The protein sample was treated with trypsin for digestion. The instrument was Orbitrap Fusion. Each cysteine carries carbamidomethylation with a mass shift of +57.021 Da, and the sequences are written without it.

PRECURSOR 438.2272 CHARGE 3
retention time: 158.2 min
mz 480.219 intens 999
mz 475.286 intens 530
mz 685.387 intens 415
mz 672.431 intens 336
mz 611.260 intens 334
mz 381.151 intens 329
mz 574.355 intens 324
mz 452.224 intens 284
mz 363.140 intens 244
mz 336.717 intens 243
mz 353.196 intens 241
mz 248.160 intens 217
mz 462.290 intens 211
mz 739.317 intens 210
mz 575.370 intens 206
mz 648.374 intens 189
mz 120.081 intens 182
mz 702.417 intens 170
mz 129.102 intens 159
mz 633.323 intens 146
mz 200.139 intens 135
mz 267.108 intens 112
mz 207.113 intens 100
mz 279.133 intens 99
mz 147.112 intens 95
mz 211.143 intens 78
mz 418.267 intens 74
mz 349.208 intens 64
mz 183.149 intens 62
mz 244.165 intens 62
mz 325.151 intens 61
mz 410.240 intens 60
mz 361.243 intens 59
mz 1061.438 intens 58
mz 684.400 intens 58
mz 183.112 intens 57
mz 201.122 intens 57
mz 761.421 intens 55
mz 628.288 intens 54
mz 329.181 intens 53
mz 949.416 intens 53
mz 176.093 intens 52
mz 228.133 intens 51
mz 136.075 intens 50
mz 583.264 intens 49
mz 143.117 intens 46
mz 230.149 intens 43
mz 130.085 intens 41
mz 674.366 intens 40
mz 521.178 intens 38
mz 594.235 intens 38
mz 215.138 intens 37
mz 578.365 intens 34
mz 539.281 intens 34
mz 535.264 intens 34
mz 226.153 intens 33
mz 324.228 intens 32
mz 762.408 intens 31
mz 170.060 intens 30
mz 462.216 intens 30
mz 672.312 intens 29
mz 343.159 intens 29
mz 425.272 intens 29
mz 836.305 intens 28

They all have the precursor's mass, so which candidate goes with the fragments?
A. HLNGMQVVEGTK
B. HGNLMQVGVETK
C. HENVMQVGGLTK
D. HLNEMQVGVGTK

C, that is, HENVMQVGGLTK. In terms of matched b and y ions, the counts are 2 for A, 2 for B, 12 for C and 2 for D.

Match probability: 99%
Peak identities:
129.102 → y(1)-H2O
130.085 → y(1)-NH3
147.112 → y(1)
200.139 → internal-QV-CO
201.122 → y(4)-NH3++
215.138 → internal-LT
228.133 → internal-QV
230.149 → y(2)-H2O
248.160 → y(2)
267.108 → b(2)
325.151 → internal-ENV-H2O
329.181 → internal-GGLT
343.159 → internal-ENV
361.243 → y(3)
363.140 → b(3)-H2O
381.151 → b(3)
418.267 → y(4)
452.224 → a(4)
475.286 → y(5)
480.219 → b(4)
574.355 → y(6)
583.264 → a(5)
594.235 → b(5)-NH3
611.260 → b(5)
684.400 → y(7)-H2O
685.387 → y(7)-NH3
702.417 → y(7)
739.317 → b(6)